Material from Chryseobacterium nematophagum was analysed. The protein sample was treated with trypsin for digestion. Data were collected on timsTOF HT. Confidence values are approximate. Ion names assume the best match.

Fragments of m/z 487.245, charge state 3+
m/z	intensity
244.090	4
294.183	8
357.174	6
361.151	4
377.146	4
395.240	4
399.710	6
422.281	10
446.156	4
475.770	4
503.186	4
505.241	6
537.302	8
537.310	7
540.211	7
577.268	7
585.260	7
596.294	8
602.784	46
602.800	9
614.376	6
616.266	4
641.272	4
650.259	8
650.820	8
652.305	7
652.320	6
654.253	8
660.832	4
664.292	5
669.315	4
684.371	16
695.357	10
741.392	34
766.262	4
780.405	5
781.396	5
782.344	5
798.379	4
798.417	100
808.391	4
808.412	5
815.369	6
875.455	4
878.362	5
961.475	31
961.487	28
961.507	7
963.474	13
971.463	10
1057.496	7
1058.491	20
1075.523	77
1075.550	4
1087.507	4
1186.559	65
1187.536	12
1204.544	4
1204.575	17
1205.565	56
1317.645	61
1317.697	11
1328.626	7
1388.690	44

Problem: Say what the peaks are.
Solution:
* 294.183 = y2
* 422.281 = y3
* 537.302 = y4
* 684.371 = y5
* 741.392 = y6
* 798.417 = y7
* 399.710 = y7++
* 961.475 = y8
* 1075.523 = y9
* 1204.575 = y10
* 602.784 = y10++
* 1317.645 = y11
* 1388.690 = y12
* 780.405 = y7-H2O
* 781.396 = y7-NH3
* 1058.491 = y9-NH3
* 1186.559 = y10-H2O
* 1187.536 = y10-NH3
* 650.820 = y11-NH3++
* 244.090 = internal EN
* 357.174 = internal IEN
* 377.146 = internal GGFD

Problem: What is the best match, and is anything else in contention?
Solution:
#1 AAIENYGGFDKFK	99%

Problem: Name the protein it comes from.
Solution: Superoxide dismutase (D1632_03205, A0A3M7LE33), residues 97 to 109 (other genes whose proteins hold it: 1).